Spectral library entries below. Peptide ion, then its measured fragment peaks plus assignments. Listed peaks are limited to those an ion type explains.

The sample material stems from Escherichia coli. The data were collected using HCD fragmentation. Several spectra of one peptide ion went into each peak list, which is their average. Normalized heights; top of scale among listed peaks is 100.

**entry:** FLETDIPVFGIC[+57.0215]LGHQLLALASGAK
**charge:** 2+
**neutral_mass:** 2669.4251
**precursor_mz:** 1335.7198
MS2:
197.128/7 (int. PV)
233.165/21 (a2)
243.134/6 (int. LE)
261.160/29 (b2)
275.171/8 (y3)
328.114/9 (int. ETD-H2O)
330.166/6 (int. TDI)
346.124/16 (int. ETD)
362.203/21 (y4)
390.202/20 (b3)
401.219/8 (int. PVFG)
433.241/21 (y5)
473.239/4 (b4-H2O)
491.251/7 (b4)
546.325/13 (y6)
578.282/4 (a5)
588.266/23 (b5-H2O)
606.277/62 (b5)
617.362/17 (y7)
674.338/12 (int. PVFGIC[+57.0215])
691.366/13 (a6)
701.351/12 (b6-H2O)
719.361/20 (b6)
730.448/9 (y8)
804.948/5 (y16²⁺)
843.532/9 (y9)
878.483/13 (y17²⁺)
915.482/4 (b8)
971.590/12 (y10)
976.543/73 (y19²⁺)
1033.086/14 (y20²⁺)
1108.648/11 (y11)
1119.564/5 (b10)
1141.122/5 (y22²⁺)
1165.669/22 (y12)
1278.751/10 (y13)
1438.783/28 (y14)
1551.864/7 (y15)
1590.880/9 (y16-H2O)
1608.890/32 (y16)
1755.958/25 (y17)
1855.024/7 (y18)
1934.076/5 (y19-H2O)
1935.062/7 (y19-NH3)
1952.087/100 (y19)
P(correct): 99%